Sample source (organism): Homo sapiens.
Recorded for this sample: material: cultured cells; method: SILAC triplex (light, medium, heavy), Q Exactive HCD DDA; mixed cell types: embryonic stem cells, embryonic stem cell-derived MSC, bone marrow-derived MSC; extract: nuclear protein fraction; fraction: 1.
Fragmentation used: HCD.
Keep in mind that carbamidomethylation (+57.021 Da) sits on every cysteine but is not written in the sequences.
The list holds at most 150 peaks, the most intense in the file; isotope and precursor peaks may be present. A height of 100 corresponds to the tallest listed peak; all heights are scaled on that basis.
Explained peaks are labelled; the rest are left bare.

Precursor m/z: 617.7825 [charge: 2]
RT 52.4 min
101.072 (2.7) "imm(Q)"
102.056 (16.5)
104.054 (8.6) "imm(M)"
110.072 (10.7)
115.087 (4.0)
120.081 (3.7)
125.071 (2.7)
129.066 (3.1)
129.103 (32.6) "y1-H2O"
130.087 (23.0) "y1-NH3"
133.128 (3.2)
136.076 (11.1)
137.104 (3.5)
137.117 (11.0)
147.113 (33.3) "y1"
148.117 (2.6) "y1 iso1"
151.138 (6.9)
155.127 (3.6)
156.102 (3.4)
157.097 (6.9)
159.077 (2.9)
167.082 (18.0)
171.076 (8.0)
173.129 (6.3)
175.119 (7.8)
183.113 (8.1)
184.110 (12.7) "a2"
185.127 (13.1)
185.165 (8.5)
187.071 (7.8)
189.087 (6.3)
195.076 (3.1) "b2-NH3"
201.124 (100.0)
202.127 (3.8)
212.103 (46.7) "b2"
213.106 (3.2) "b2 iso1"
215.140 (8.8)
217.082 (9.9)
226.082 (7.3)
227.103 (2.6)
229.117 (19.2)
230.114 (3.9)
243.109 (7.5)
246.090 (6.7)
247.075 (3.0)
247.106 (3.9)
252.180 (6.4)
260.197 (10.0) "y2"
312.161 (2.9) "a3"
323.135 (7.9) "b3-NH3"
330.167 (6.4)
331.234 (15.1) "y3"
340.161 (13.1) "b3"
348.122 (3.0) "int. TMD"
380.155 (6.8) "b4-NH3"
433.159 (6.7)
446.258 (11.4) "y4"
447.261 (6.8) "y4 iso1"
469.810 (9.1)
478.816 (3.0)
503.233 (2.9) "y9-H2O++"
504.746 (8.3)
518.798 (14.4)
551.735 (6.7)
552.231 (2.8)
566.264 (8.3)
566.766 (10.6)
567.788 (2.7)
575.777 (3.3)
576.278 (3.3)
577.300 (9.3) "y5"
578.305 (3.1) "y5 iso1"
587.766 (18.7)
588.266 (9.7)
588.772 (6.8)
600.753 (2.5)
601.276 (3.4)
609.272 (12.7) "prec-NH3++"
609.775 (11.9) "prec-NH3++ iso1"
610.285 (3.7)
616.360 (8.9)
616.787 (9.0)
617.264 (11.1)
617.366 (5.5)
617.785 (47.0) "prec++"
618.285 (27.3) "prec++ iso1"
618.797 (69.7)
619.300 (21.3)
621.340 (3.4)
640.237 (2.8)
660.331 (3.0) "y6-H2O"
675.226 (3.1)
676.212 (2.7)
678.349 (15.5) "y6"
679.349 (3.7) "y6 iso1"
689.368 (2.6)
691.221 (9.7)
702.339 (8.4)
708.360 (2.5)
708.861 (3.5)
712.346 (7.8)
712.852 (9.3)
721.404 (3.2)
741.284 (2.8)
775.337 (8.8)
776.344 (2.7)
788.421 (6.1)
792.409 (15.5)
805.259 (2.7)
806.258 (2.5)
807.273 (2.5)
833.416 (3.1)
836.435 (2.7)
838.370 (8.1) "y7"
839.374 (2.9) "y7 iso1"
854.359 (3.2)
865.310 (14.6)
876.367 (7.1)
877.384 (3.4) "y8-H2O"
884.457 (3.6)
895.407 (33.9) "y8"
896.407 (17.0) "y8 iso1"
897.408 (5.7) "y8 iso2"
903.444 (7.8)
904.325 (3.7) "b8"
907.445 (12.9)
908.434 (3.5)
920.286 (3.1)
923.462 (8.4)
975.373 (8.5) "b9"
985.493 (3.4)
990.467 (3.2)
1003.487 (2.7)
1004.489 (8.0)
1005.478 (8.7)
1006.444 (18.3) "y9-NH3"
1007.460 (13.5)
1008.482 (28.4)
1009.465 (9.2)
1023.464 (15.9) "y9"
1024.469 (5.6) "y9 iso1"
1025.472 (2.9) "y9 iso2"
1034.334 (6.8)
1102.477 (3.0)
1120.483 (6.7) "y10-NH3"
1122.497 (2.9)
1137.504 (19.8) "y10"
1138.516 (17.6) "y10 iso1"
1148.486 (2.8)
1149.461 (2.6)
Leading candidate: PNQGCTMDAIK
ID confidence: 99%
Chemical formula: C49H83N15O18S2 | Theoretical neutral mass: 1233.5482 Da | Precursor mass error: +1.8 ppm | Intensity explained: 38% | Backbone bonds with an ion: 10 of 10 | Organism: Homo sapiens | Order not fixed by the main ion series: none